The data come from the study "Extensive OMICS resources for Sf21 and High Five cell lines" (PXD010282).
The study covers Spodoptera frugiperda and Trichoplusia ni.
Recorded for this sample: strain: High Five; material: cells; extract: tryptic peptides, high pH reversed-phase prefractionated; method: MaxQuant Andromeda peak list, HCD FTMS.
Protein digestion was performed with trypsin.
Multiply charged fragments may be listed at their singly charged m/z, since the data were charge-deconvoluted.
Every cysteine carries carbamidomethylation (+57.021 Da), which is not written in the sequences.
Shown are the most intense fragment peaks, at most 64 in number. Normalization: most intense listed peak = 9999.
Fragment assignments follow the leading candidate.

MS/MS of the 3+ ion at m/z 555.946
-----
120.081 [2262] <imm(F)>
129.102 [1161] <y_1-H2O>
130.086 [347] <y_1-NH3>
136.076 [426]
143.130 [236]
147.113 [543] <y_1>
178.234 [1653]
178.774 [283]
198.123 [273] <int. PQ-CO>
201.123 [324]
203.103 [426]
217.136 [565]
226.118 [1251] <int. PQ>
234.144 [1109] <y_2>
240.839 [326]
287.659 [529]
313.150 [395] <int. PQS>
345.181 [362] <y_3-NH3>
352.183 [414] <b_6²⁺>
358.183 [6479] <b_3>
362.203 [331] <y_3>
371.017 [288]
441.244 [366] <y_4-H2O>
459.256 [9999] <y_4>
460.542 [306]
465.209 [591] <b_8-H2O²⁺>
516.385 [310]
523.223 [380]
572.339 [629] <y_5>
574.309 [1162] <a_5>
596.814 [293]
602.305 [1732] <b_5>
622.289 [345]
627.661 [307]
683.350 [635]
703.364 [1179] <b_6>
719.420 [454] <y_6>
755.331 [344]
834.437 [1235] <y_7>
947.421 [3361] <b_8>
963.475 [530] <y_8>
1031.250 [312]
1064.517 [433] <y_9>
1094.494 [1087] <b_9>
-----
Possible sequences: {"RSNPFTEDFIPQSK": "99%"}
Modified residues: none
Molecular formula: C74H112N20O24
Bonds covered: 10 of 13
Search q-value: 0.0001
Protein match: Apoptosis regulatory protein Siva (LOC113493703, A0A7E5VGQ8)
Organism: Trichoplusia ni